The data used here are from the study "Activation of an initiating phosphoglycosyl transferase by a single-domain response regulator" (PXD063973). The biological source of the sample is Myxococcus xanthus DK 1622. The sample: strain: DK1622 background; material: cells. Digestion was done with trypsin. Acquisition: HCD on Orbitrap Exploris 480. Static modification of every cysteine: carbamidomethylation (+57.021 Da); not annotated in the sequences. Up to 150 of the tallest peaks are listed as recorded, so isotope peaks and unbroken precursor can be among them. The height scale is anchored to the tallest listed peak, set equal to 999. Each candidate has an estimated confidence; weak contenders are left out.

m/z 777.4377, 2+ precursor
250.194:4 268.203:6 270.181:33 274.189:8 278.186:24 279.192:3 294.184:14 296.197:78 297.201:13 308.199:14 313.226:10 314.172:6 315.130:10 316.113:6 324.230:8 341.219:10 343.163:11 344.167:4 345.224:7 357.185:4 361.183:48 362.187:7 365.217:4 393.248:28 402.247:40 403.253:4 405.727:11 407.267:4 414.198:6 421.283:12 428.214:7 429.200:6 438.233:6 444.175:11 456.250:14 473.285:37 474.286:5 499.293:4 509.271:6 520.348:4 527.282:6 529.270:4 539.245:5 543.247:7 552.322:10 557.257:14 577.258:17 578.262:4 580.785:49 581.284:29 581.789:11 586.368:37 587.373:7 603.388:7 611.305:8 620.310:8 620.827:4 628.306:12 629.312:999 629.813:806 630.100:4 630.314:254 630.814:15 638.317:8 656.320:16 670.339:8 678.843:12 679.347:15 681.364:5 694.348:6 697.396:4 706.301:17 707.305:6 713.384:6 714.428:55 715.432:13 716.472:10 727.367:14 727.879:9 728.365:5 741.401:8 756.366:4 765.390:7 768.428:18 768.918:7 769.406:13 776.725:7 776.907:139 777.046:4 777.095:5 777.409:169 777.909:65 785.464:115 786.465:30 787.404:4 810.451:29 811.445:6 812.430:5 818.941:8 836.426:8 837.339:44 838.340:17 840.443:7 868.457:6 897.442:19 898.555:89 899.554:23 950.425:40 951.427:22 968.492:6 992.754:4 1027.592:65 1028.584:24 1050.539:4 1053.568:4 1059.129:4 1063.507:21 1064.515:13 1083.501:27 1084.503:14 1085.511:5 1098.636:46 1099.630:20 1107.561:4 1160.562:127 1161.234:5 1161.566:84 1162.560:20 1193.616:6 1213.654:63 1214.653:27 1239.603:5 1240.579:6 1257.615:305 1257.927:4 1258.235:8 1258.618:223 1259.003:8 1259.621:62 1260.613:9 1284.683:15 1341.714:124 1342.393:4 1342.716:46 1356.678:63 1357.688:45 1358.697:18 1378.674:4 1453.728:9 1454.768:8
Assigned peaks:
274.189 y2 +VR
345.224 y3 +A
402.247 y4 +G
473.285 y5 +A
586.368 y6 +L
714.428 y7 +Q
785.464 y8 +A
898.555 y9 +L
1027.592 y10 +E
1098.636 y11 +A
1213.654 y12 +D
1284.683 y13 +A
1341.714 y14 +G
270.181 b3 +LVG
341.219 b4 +A
456.250 b5 +D
527.282 b6 +A
656.320 b7 +E
769.406 b8 +L
840.443 b9 +A
697.396 y7-NH3
438.233 b5-H2O
509.271 b6-H2O
638.317 b7-H2O
313.226 a4
768.428 p-H2O^2
768.918 p-NH3^2
314.172 internal-AEL
315.130 internal-GADA
316.113 internal-DAE
343.163 internal-VGAD
429.200 internal-DAEL
344.167 internal-VGAD isotope
403.253 y4 isotope
474.286 y5 isotope
587.373 y6 isotope
715.432 y7 isotope
786.465 y8 isotope
899.554 y9 isotope
1099.630 y11 isotope
1214.653 y12 isotope
1342.716 y14 isotope
Assignment: LVGADAELAQLAGAVR
Chance of being right: 99%
Elemental formula: C67H116N20O22 | Mass error: +2.3 ppm | Bond coverage: 13 of 15 | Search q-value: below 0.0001 | Source protein: DNA polymerase I (polA, Q1D7R1) | Residues: 315-330 | Residues the ladder does not order: L1-V2, V15-R16
Probable second peptide in the scan: VPVPPLLMETDADR [z=2] - b3 296.197, y3 361.183, b4 393.248, y5 577.258, b6 603.388, y6 706.301, b7 716.472, y7 837.339, y8 950.425, y9 1063.507, y10 1160.562, y11 1257.615, y12 1356.678, y13 1453.728